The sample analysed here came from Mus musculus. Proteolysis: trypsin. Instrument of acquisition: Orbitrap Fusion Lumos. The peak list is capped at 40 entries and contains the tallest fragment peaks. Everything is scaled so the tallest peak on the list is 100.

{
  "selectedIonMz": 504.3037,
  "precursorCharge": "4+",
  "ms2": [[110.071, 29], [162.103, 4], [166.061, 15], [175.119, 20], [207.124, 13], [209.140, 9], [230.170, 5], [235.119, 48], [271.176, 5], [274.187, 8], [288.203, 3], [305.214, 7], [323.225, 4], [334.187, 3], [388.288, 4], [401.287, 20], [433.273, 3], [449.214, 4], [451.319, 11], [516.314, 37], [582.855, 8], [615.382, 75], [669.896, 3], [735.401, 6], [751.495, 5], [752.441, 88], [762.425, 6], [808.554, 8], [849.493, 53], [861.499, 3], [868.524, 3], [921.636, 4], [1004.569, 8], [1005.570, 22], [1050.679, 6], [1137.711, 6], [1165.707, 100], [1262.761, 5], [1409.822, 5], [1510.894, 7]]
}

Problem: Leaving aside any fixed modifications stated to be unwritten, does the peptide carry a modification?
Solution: Yes, the peptide carries a TMTpro tag on the N-terminus and a TMTpro tag on K2.

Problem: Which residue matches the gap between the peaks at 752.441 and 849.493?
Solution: The separation is 97.052, consistent with proline (P) at residue mass 97.053.

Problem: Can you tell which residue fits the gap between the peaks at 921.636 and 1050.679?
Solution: The difference is 129.043, which corresponds to glutamate (E), residue mass 129.043.

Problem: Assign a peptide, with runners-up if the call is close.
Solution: [+304.2071]-AK[+304.2071]LEDPHVDIIR
Confidence: confident

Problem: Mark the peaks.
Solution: 1165.71: b5+, 752.44: y6+, 615.38: y5+, 849.49: y7+, 235.12: PH internal, 516.31: y4+, 110.07: imm H, 175.12: y1+, 401.29: y3+, 207.12: PH-CO internal, 808.55: b2+, 305.21: cleaved tag, 1137.71: a5+, 1050.68: b4+, 1262.76: b6+, 271.18: y2-NH3+, 921.64: b3+, 449.21: DPHV internal, 334.19: PHV internal, 288.20: y2+